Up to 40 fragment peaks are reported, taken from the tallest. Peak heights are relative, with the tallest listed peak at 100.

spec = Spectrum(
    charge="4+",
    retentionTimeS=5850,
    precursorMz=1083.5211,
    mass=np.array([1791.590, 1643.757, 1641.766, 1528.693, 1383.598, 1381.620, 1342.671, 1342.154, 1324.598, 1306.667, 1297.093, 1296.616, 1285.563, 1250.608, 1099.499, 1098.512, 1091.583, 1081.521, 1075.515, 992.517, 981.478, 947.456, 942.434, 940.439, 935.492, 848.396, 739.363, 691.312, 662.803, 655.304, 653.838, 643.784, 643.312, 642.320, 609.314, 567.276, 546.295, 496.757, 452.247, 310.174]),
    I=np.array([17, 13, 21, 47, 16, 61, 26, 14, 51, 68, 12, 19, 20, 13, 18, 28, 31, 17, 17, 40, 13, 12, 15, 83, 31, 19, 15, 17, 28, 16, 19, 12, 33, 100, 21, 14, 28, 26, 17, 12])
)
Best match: RLQEDPPVGVSGAPSENNIMQWNAVIFGPEGTPFEDGTFK
Confidence: fairly confident, 90%
PTMs: none | Formula: C193H288N50O62S | Theoretical neutral mass: 4330.0641 Da | Precursor mass error: -2.0 ppm | Explained intensity: 70% | Backbone bonds with an ion: 14 of 39 | Protein match: Ubiquitin-conjugating enzyme E2 B (UBE2B, P63146) | Residues: 15-54 | Protein's organism: Homo sapiens | Neutral mass: 4330.055 Da | Residues the ladder does not order: R1-D5, P7-V8, S11-A13, P14-V25, P29-E30, G31-T32, P33-E35, G37-K40
Fragment assignments: 452.247 is y4; 496.757 is b9++; 546.295 is b10++; 567.276 is y5; 609.314 is b12-H2O++; 642.320 is b5; 653.838 is b13++; 655.304 is int. PSENNI; 662.803 is y12++; 691.312 is y13++; 739.363 is b6; 935.492 is b8; 940.439 is y8; 992.517 is b9; 1091.583 is b10; 1098.512 is y10; 1306.667 is b13; 1324.598 is y12; 1381.620 is y13; 1528.693 is y14; 1641.766 is y15

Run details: The sample analysed here came from Homo sapiens. Experimental condition: strain: HEK293; material: cell lysate; extract: GFP-Trap affinity pull-down. Enzyme: trypsin. The mass spectrometer used was Q Exactive HF-X, with HCD as the fragmentation method.